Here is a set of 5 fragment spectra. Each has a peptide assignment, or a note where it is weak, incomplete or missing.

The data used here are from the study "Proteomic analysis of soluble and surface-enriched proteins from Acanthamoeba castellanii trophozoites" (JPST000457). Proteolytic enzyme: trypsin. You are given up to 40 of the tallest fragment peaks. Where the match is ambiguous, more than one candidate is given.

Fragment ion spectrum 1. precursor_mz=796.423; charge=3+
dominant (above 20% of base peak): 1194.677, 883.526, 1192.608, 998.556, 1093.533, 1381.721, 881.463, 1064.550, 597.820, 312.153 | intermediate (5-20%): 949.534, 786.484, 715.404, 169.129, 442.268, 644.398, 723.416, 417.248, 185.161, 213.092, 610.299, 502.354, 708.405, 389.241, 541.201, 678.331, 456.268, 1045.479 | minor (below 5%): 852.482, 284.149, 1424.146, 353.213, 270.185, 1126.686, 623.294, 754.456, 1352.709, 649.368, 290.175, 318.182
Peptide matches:
* KLVDMFFPDVPVDPAALAALEK isolated at M+1, good, 90%
Precursor neutral mass: 2386.247 Da (M+1 peak)
Assigned peaks: 389.241 [y3], 644.398 [y6], 786.484 [y8], 883.526 [y9], 442.268 [y9(2+)], 998.556 [y10], 1194.677 [y12], 881.463 [b7], 1093.533 [b9], 1192.608 [b10], 1064.550 [y20-NH3(2+)]

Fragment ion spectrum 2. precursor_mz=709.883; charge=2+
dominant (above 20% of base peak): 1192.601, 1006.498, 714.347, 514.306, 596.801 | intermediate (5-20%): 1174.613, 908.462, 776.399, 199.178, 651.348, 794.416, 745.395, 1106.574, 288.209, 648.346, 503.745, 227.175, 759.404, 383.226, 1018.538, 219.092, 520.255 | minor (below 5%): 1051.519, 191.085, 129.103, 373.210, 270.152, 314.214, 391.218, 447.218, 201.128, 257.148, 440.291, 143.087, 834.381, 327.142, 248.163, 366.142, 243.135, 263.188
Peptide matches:
* IISSIEQKEE[Methyl]TK, good, 90%
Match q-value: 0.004; Precursor neutral mass: 1417.751 Da
Assigned peaks: 248.163 [y2], 391.218 [y3], 520.255 [y4], 648.346 [y5], 1018.538 [y8], 1192.601 [y10], 596.801 [y10(2+)], 227.175 [b2], 129.103 [y1-H2O], 373.210 [y3-H2O], 1174.613 [y10-H2O], 383.226 [b4-H2O], 199.178 [a2], 243.135 [int IE]

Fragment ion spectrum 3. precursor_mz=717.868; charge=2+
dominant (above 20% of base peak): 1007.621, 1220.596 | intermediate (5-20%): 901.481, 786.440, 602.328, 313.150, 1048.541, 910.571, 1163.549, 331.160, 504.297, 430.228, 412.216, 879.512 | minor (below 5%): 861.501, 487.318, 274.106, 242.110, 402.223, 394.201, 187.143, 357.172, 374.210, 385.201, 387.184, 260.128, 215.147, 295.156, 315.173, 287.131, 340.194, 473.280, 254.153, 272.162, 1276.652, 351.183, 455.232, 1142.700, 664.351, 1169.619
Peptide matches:
* LTGDFDALD[Methyl]IANR, good, 85%
* LTGDFDALDIANR[Methyl], speculative, 5%
Too few site-determining ions to place the modification firmly.
Precursor neutral mass: 1433.721 Da
Assigned peaks under the best match: 473.280 [y4], 602.328 [y5], 786.440 [y7], 901.481 [y8], 1048.541 [y9], 1163.549 [y10], 1220.596 [y11], 272.162 [b3], 387.184 [b4], 254.153 [b3-H2O], 187.143 [a2]

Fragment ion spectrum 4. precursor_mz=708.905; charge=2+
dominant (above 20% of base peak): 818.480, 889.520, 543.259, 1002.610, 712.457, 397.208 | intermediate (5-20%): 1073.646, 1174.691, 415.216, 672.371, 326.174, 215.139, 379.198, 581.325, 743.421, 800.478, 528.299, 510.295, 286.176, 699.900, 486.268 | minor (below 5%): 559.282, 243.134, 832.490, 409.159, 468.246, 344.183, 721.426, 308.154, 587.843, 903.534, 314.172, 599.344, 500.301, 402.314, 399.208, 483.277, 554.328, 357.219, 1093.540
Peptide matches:
* ELTALAPSTMK[Methyl]IK, fair, 80%
* ELTALAPSTMKIK[Methyl], speculative, 5%
* another sequence or form, speculative, 15%
Too few site-determining ions to place the modification firmly.
Precursor neutral mass: 1415.795 Da
Assigned peaks under the best match: 402.314 [y3], 721.426 [y6], 818.480 [y7], 889.520 [y8], 1002.610 [y9], 1073.646 [y10], 1174.691 [y11], 587.843 [y11(2+)], 243.134 [b2], 344.183 [b3], 415.216 [b4], 528.299 [b5], 599.344 [b6], 800.478 [y7-H2O], 326.174 [b3-H2O], 397.208 [b4-H2O], 510.295 [b5-H2O], 581.325 [b6-H2O], 215.139 [a2], 699.900 [precursor-H2O(2+)], 286.176 [int LTA], 672.371 [int PSTMK[Methyl]I]

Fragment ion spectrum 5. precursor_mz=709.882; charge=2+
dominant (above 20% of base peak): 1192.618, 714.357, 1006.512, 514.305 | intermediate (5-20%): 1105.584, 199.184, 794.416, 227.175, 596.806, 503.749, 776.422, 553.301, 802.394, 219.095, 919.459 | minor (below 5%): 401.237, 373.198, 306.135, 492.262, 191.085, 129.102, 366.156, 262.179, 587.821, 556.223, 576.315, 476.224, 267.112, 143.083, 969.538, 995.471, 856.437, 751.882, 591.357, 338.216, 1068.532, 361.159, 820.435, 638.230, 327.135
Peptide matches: no confident match
Precursor neutral mass: 1417.749 Da